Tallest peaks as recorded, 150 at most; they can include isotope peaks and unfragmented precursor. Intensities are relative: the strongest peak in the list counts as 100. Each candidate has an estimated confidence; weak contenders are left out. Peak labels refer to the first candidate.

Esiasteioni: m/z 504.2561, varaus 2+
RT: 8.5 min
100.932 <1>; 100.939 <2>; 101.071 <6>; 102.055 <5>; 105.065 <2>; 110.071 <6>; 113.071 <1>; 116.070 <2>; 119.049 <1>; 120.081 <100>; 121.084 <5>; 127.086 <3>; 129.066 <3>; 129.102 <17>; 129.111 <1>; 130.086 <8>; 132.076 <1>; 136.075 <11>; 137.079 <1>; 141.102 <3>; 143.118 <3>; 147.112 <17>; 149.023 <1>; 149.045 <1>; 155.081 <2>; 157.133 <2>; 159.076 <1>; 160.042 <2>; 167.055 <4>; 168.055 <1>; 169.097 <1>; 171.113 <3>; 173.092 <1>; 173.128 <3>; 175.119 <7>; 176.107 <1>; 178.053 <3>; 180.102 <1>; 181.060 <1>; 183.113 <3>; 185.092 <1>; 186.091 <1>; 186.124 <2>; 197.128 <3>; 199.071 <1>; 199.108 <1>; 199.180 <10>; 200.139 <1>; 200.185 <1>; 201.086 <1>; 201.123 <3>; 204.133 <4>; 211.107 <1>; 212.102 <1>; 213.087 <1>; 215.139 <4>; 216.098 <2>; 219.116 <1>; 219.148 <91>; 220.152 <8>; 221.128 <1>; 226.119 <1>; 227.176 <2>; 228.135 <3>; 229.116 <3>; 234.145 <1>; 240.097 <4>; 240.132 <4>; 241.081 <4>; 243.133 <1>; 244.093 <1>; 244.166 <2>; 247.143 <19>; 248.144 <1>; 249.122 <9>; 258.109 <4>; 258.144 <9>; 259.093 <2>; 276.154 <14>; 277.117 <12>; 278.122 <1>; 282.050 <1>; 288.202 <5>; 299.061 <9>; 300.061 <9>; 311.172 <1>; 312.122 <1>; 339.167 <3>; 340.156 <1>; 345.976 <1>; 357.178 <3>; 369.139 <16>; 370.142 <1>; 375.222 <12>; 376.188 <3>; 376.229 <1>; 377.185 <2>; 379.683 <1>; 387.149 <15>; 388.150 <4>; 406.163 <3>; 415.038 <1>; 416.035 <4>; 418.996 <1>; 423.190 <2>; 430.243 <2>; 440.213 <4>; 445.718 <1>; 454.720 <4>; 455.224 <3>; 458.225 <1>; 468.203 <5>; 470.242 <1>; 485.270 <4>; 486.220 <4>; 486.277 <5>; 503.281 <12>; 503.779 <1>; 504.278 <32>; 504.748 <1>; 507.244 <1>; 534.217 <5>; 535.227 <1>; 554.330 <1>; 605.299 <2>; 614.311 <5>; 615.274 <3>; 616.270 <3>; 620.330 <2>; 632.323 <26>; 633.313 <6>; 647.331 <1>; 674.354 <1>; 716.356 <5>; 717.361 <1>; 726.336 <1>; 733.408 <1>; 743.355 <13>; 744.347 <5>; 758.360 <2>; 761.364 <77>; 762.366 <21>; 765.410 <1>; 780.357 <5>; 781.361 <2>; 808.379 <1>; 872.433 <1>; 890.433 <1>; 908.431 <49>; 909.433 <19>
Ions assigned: y1 = 147.112, y2 = 276.154, y3 = 375.222, y5 = 632.323, y6 = 761.364, y7 = 908.431, y7^2 = 454.720, b2 = 247.143, b3 = 376.188, y1-18 = 129.102, y1-17 = 130.086, y2-18 = 258.144, y4-18 = 485.270, y5-18 = 614.311, y6-18 = 743.355, y7-18^2 = 445.718, b5-18 = 615.274, a2 = 219.148, int QV-28 = 200.139, int VE-28 = 201.123, int VE-18 = 211.107, int QV = 228.135, int VE = 229.116, int EQ-18 = 240.097, int EE-18 = 241.081, int FE-28 = 249.122, int EQ = 258.109, int EE = 259.093, int FE = 277.117, int EQV-18 = 339.167, int EQV = 357.178, int EEQ-18 = 369.139, int EEQ = 387.149, int EEQV = 486.220, int FEEQ = 534.217, Imm-Q = 101.071, Imm-E = 102.055, Imm-F = 120.081, Imm-F 13C = 121.084, a2 13C = 220.152, b2 13C = 248.144, int FE 13C = 278.122, int EEQ-18 13C = 370.142, y3 13C = 376.229, int EEQ 13C = 388.150, y7^2 13C = 455.224, y6 13C = 762.366, y7 13C = 909.433
Best hit: VFEEQVEK (prob. 0.99)
Modified residues: none
Precursor error: +0.5 ppm
Intensity explained: 70%
Bond coverage: 6 of 7
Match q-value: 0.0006
Protein's organism: Dictyostelium discoideum
Neutral mass: 1006.498 Da
Residues the ladder does not order: E4-Q5

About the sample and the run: The study covers Dictyostelium discoideum and Salmonella enterica subsp. enterica serovar Typhimurium str. 14028S. The study asks how the Salmonella Typhimurium effectors SopB and SifA remodel the Salmonella-containing vacuole in the amoeba Dictyostelium discoideum. Fractions enriched in the vacuoles were isolated from amoebae infected with wild-type, sopB or sifA bacteria and analysed by gel-fractionated shotgun proteomics. Recorded for this sample: fraction: gel slice 4. Protease: trypsin. Instrument: Q Exactive (fragmentation by HCD).